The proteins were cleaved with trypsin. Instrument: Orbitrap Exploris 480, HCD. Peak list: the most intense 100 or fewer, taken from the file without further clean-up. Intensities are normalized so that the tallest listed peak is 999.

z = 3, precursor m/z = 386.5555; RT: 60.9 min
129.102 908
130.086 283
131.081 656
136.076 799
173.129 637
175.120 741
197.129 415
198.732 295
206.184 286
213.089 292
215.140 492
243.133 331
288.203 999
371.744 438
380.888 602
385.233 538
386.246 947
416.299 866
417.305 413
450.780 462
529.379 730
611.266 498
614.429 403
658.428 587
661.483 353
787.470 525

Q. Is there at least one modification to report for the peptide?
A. Nope.

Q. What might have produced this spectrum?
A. QELEELKIR
Estimated probability: 99%
Close rivals: nothing close

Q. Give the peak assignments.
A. [(175.120, "y1"), (288.203, "y2"), (416.299, "y3"), (529.379, "y4"), (658.428, "y5"), (787.470, "y6"), (450.780, "y7(2+)"), (611.266, "b5-H2O"), (215.140, "internal EL-CO"), (243.133, "internal EL"), (417.305, "y3 13C")]

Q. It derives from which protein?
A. Phosphoinositide 3-kinase regulatory subunit 4 (Pik3r4, Q8VD65), residues 69 to 77.